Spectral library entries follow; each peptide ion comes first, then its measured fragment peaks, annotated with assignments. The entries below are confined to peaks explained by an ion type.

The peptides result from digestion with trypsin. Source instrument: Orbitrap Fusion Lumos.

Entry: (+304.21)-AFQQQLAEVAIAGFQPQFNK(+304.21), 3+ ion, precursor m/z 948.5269
Masse 226.118 Int. 15 QP internal
Masse 276.135 Int. 9 FQ internal
Masse 300.155 Int. 9 AEV internal
Masse 314.171 Int. 11 LAE internal
Masse 376.251 Int. 8 b1
Masse 451.319 Int. 19 y1
Masse 469.274 Int. 28 y5²⁺
Masse 523.318 Int. 12 b2
Masse 548.334 Int. 9 y2-NH3
Masse 565.361 Int. 32 y2
Masse 651.378 Int. 32 b3
Masse 712.430 Int. 27 y3
Masse 779.436 Int. 26 b4
Masse 840.488 Int. 10 y4
Masse 907.493 Int. 46 b5
Masse 937.540 Int. 100 y5
Masse 1020.577 Int. 28 b6
Masse 1048.577 Int. 14 y6-NH3
Masse 1065.599 Int. 7 y6
Masse 1091.610 Int. 21 b7
Masse 1220.659 Int. 23 b8
Masse 1269.693 Int. 17 y8
Masse 1319.731 Int. 17 b9
Masse 1390.767 Int. 11 b10
Match confidence: 99%

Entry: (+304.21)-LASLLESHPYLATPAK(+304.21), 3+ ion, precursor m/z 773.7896
Masse 110.071 Int. 65 imm. H
Masse 305.214 Int. 31 tag ion
Masse 374.208 Int. 14 PYL internal
Masse 418.298 Int. 34 b1
Masse 451.320 Int. 60 y1
Masse 489.336 Int. 24 b2
Masse 619.410 Int. 100 y3
Masse 689.454 Int. 44 b4
Masse 720.453 Int. 31 y4
Masse 764.942 Int. 22 b11²⁺
Masse 791.493 Int. 19 y5
Masse 802.537 Int. 18 b5
Masse 931.580 Int. 34 b6
Masse 1000.603 Int. 14 b7-H2O
Masse 1018.604 Int. 38 b7
Masse 1164.695 Int. 17 y8
Match confidence: 99%

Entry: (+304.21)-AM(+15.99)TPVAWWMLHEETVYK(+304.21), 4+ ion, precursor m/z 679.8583
Masse 110.071 Int. 38 imm. H
Masse 136.076 Int. 31 imm. Y
Masse 159.091 Int. 34 imm. W
Masse 258.123 Int. 10 AW internal
Masse 305.215 Int. 13 tag ion
Masse 307.695 Int. 15 y2²⁺
Masse 376.251 Int. 32 b1
Masse 451.320 Int. 100 y1
Masse 523.287 Int. 24 b2
Masse 605.326 Int. 13 y7²⁺
Masse 606.326 Int. 18 b3-H2O
Masse 614.382 Int. 100 y2
Masse 624.334 Int. 72 b3
Masse 713.452 Int. 13 y3
Masse 814.500 Int. 11 y4
Masse 891.492 Int. 22 b6
Masse 948.982 Int. 11 y12²⁺
Masse 951.961 Int. 12 b13²⁺
Masse 993.485 Int. 11 b14-H2O²⁺
Masse 993.984 Int. 18 b14-H2O²⁺+i
Masse 1072.585 Int. 15 y6
Masse 1077.576 Int. 11 b7
Masse 1209.643 Int. 12 y7
Match confidence: 99%